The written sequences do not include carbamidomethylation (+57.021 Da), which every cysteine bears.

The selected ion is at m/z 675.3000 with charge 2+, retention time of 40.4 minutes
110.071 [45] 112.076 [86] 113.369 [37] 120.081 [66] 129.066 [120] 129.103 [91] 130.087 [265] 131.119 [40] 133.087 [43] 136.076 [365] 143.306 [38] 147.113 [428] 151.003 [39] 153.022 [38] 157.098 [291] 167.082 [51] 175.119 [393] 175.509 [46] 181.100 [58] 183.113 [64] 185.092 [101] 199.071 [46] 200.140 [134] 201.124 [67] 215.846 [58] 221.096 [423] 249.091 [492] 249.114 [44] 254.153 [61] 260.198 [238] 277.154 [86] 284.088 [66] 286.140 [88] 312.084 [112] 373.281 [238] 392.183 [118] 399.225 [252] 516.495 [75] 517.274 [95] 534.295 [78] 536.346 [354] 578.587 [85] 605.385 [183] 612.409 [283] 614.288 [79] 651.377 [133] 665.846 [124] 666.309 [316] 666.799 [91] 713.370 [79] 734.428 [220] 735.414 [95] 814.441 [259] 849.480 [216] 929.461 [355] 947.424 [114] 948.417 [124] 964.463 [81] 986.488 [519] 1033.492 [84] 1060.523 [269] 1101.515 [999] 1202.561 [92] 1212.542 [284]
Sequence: M[Oxidation]TDGDYDYLIK
How sure: 0.99
Modified residues: oxidation on M1
Elemental formula: C59H88N12O22S
Precursor error: -0.2 ppm
Explained intensity: 51%
Protein: Ras-related protein Rab-27B (RAB27B, O00194)
Protein positions: 1-11
Protein's organism: Homo sapiens
Order taken from the database: none
Interpreted peaks:
y1+ 147.113
y2+ 260.198
y3+ 373.281
y4+ 536.346
y5+ 651.377
y6+ 814.441
y7+ 929.461
y8+ 986.488
y9+ 1101.515
y10+ 1202.561
b2+ 249.091
y1-H2O+ 129.103
y1-NH3+ 130.087
b2-CH4SO+ 185.092
a2+ 221.096
int. YL 277.154
int. DYL 392.183
immonium Y 136.076

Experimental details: The sample is from Homo sapiens. The peptides come from proteins digested with trypsin. The experiment used HCD for fragmentation.